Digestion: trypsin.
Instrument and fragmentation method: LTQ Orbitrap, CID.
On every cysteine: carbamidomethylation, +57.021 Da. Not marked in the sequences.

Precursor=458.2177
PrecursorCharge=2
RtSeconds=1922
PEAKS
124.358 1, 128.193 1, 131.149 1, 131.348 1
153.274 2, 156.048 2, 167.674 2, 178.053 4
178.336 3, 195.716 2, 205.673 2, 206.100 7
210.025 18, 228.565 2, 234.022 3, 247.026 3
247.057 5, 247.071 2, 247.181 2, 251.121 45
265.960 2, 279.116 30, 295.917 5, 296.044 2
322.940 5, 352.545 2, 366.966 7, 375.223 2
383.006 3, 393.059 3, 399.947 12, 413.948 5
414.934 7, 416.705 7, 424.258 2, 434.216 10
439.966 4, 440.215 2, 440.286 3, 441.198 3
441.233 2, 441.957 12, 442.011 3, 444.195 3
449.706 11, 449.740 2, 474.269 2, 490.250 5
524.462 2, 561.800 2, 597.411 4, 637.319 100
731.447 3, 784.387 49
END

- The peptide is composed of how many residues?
  Number of residues: 7.

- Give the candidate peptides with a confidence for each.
  #1 MFFDVEK | strong

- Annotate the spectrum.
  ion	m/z
y3	375.223
y4	490.250
y5	637.319
y6	784.387
b2	279.116
a2	251.121
prec-NH3(2+)	449.706

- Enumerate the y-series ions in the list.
  y3, y4, y5 and y6.